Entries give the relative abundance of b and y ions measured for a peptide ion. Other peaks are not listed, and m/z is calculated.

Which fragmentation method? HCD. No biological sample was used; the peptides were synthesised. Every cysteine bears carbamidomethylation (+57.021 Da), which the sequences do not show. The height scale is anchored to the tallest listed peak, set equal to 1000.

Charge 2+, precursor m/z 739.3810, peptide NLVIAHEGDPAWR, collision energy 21
175.119|50(y1) 228.134|90(b2) 327.203|270(b3) 440.287|100(b4) 511.324|70(b5)
519.741|50(y9^2) 529.288|1000(y4) 576.283|200(y10^2) 625.817|220(y11^2) 648.383|50(b6)
682.359|40(y12^2) 701.337|120(y6) 777.425|100(b7) 830.379|120(y7) 949.474|880(b9)
967.438|210(y8) 1038.475|270(y9) 1151.559|170(y10) 1250.628|30(y11)

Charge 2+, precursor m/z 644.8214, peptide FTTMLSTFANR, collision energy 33
175.119|140(y1) 249.123|170(b2) 289.162|50(y2) 350.171|120(b3) 360.199|100(y3)
481.212|30(b4) 507.267|160(y4) 608.315|260(y5) 695.347|1000(y6) 808.431|680(y7)
939.472|280(y8) 1040.519|400(y9) 1141.567|60(y10)

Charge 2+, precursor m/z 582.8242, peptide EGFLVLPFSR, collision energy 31
175.119|50(y1) 187.071|170(b2) 262.151|20(y2) 310.182|10(y5^2) 334.140|390(b3)
409.219|20(y3) 447.224|130(b4) 506.272|930(y4) 518.303|60(y9^2) 546.292|70(b5)
619.356|1000(y5) 659.376|20(b6) 718.425|790(y6) 831.509|330(y7) 978.577|20(y8)
1035.599|10(y9)

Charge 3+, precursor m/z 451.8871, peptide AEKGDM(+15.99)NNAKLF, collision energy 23
166.086|1000(y1) 201.087|368(b2) 279.170|211(y2) 324.637|193(b6^2) 381.658|211(b7^2)
407.265|228(y3) 438.679|474(b8^2) 478.302|754(y4) 501.230|193(b5) 538.245|158(b10^2)
577.287|702(y10^2) 592.345|263(y5) 594.788|807(b11^2) 641.808|351(y11^2) 648.266|246(b6)
706.388|175(y6) 762.309|123(b7) 947.389|88(b9)

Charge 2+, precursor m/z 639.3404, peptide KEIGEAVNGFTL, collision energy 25
132.102|123(y1) 233.150|521(y2) 258.145|14(b2) 371.229|96(b3) 380.218|14(y3)
449.735|137(b9^2) 523.269|68(b10^2) 551.282|178(y5) 557.293|178(b5) 573.793|466(b11^2)
628.330|96(b6) 650.351|41(y6) 721.388|41(y7) 727.398|288(b7) 841.441|151(b8)
898.463|343(b9) 907.452|27(y9) 1020.536|27(y10) 1045.531|1000(b10) 1146.579|178(b11)

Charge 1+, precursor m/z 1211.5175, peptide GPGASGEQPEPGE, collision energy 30
205.082|40(y2) 302.135|1000(y3) 370.172|110(b5) 528.230|480(y5) 556.236|200(b7)
656.289|210(y6) 684.295|770(b8) 781.348|90(b9) 910.390|640(b10)

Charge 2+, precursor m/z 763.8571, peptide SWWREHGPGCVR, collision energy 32
175.119|1000(y1) 274.119|430(b2) 274.187|120(y2) 460.198|80(b3) 470.215|130(b7^2)
534.262|130(y9^2) 547.252|80(b9^2) 588.292|460(y5) 616.299|250(b4) 627.267|330(b10^2)
645.314|890(y6) 676.801|130(b11^2) 720.341|60(y11^2) 745.342|380(b5) 782.373|950(y7)
882.401|370(b6) 911.415|550(y8) 939.422|330(b7) 1253.527|70(b10) 1352.595|150(b11)

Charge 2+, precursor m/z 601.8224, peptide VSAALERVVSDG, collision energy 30
187.108|670(b2) 191.066|390(y2) 258.145|260(b3) 278.098|550(y3) 329.182|290(b4)
364.208|160(b7^2) 377.167|100(y4) 413.743|130(b8^2) 437.735|40(y8^2) 442.266|80(b5)
463.277|20(b9^2) 473.254|30(y9^2) 476.235|20(y5) 508.772|20(y10^2) 571.309|40(b6)
632.336|280(y6) 727.410|250(b7) 761.379|870(y7) 826.478|620(b8) 874.463|1000(y8)
925.547|830(b9) 945.500|800(y9) 1012.579|180(b10) 1016.537|940(y10) 1103.569|680(y11)

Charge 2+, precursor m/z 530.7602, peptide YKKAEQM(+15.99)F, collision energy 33
166.086|470(y1) 292.166|580(b2) 313.122|490(y2) 441.180|140(y3) 448.221|290(b7^2)
449.229|170(y7^2) 491.298|260(b4) 620.340|170(b5) 641.260|110(y5) 748.399|280(b6)
769.355|1000(y6) 895.434|120(b7) 897.450|280(y7)

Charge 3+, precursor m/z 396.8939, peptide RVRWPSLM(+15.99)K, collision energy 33
147.113|290(y1) 206.643|180(b3^2) 256.177|20(b2) 294.148|60(y2) 296.162|20(y5^2)
299.682|90(b4^2) 348.209|40(b5^2) 391.725|1000(b6^2) 407.232|20(y3) 412.278|60(b3)
448.267|730(b7^2) 494.264|40(y4) 521.784|90(b8^2) 591.317|50(y5) 695.410|20(b5)
782.442|40(b6) 895.526|50(b7)

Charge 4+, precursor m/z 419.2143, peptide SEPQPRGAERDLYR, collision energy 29
175.119|10(y1) 217.082|50(b2) 361.701|10(y5^2) 411.555|60(y10^3) 451.266|10(y3)
454.241|30(y11^3) 486.592|1000(y12^3) 529.606|20(y13^3) 616.828|10(y10^2)

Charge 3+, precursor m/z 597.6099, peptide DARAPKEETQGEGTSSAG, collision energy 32
147.076|963(y2) 187.071|146(b2) 234.108|195(y3) 320.182|37(b6^2) 321.140|61(y4)
343.172|256(b3) 384.704|61(b7^2) 414.210|488(b4) 449.225|73(b8^2) 479.210|49(y6)
499.749|122(b9^2) 511.262|73(b5) 563.778|281(b10^2) 592.289|281(b11^2) 639.357|73(b6)
656.810|878(b12^2) 685.321|1000(b13^2) 735.845|476(b14^2) 768.400|85(b7) 779.361|159(b15^2)
822.877|256(b16^2) 897.442|61(b8) 998.490|49(b9) 1126.549|73(b10) 1183.570|24(b11)

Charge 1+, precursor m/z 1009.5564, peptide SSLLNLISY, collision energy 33
269.113|90(y2) 288.155|390(b3) 401.239|270(b4) 515.282|610(b5) 628.366|1000(b6)
741.451|110(b7)

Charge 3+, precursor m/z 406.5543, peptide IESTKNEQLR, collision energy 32
175.119|240(y1) 243.134|120(b2) 288.203|120(y2) 394.225|240(y6^2) 416.262|190(y3)
444.749|200(y7^2) 488.265|370(y8^2) 545.304|320(y4) 552.786|160(y9^2) 659.347|1000(y5)
787.442|280(y6) 888.490|100(y7)